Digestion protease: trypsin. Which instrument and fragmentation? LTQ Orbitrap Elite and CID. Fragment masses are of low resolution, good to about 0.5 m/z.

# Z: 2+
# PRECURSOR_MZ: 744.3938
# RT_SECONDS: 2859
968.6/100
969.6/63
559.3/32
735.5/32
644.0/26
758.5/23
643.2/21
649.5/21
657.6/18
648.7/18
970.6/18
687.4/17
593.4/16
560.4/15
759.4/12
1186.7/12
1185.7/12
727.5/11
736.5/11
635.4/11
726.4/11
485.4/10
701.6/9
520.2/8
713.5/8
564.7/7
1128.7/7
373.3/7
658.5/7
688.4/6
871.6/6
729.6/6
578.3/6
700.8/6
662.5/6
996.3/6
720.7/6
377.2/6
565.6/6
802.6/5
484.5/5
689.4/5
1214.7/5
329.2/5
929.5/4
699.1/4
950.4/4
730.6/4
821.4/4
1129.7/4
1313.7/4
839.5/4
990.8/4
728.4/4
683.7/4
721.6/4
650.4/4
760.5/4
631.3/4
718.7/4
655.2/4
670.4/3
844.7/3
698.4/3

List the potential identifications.
1) SSQGC[Carbamidomethyl]PIAKWVVR 99%

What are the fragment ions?
  373.3 y3+
  520.2 b5+
  559.3 y4+
  560.4 y4+ 13C
  593.4 y10++
  657.6 y11++ or b12++
  670.4 y5-NH3+
  687.4 y5+
  688.4 y5+ 13C
  735.5 precursor-H2O++
  758.5 y6+
  759.4 y6+ 13C
  871.6 y7+
  929.5 b9+
  968.6 y8+
  969.6 y8+ 13C
  1128.7 y9+
  1129.7 y9+ 13C
  1185.7 y10+
  1214.7 b11+

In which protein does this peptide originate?
Methylcytosine dioxygenase TET2 (TET2, Q6N021), residues 1189 to 1201.

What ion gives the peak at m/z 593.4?
It is y10++ at m/z 593.4: the last 10 residues (GCPIAKWVVR), charge 2+.

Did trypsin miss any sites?
1, on the C-terminal side of K9.

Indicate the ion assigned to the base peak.
At m/z 968.6 the ion is y8+, which denotes the last 8 residues (PIAKWVVR), charge 1+.